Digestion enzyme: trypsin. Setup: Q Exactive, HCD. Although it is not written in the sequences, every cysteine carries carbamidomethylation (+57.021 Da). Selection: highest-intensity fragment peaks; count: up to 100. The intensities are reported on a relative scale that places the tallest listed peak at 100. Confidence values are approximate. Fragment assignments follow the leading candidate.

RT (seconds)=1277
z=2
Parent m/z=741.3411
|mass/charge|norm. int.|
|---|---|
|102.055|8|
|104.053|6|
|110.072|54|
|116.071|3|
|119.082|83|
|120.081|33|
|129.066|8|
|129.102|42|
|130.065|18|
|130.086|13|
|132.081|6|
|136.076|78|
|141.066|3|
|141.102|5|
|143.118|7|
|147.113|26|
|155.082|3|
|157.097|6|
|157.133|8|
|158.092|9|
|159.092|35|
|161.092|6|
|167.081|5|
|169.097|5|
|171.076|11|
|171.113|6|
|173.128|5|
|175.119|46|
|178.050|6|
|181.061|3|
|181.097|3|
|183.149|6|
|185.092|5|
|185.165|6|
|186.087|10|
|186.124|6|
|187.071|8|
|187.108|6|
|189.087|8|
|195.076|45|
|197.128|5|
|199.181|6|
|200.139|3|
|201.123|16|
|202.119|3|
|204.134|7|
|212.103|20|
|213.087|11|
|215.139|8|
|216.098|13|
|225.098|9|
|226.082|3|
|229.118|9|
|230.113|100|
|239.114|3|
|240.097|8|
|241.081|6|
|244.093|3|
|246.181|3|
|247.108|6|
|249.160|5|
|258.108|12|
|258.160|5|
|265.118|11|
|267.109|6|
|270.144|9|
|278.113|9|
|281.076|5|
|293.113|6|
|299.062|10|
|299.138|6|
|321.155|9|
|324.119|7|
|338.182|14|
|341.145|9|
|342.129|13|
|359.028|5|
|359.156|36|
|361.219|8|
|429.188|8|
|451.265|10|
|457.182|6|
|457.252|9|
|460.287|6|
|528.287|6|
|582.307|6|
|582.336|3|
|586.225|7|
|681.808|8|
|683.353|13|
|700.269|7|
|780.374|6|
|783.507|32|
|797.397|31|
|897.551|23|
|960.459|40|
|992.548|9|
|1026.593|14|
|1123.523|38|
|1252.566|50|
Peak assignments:
- 175.119: y1 +R
- 338.182: y2 +Y
- 451.265: y3 +L
- 582.307: y4 +M
- 683.353: y5 +T
- 797.397: y6 +N
- 960.459: y7 +Y
- 1123.523: y8 +Y
- 1252.566: y9 +E
- 230.113: b2 +TQ
- 359.156: b3 +E
- 158.092: y1-NH3
- 321.155: y2-NH3
- 780.374: y6-NH3
- 681.808: y10-H2O++
- 212.103: b2-H2O
- 213.087: b2-NH3
- 341.145: b3-H2O
- 342.129: b3-NH3
- 202.119: a2
- 102.055: E immonium
- 104.053: M immonium
- 136.076: Y immonium
Ranked matches:
1. TQEYYNTMLYR [99%]
Modifications: none; Formula: C66H96N16O21S; Calculated mass: 1480.6657 Da; Share of listed intensity explained: 40%; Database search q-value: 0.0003; Measured neutral mass: 1480.668 Da; Order taken from the database: T1-Q2